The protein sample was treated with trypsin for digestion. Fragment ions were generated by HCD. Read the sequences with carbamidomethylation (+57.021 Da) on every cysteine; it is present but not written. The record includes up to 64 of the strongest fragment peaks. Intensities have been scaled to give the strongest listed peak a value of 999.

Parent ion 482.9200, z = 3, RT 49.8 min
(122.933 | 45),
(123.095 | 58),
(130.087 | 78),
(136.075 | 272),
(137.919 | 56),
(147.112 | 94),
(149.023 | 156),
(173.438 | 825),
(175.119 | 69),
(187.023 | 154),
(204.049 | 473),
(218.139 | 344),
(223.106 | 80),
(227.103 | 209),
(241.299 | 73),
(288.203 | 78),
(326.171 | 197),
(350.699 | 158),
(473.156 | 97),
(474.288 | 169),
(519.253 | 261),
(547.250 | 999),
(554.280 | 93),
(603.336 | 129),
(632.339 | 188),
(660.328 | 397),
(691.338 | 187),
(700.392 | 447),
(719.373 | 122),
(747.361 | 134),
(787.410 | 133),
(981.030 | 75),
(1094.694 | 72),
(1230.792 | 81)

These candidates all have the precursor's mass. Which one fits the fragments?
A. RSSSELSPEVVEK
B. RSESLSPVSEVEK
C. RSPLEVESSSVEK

A
Looking at matched b and y ions, we get 9 for A, 3 for B and 1 for C.

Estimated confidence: 99%
Peak identities:
  547.250 b5
  700.392 y6
  660.328 b6
  519.253 a5
  326.171 internal-PEV
  632.339 a6
  474.288 y4
  350.699 y6 2+
  747.361 b7
  787.410 y7
  603.336 y5
  147.112 y1
  554.280 internal-PEVVE
  130.087 y1-NH3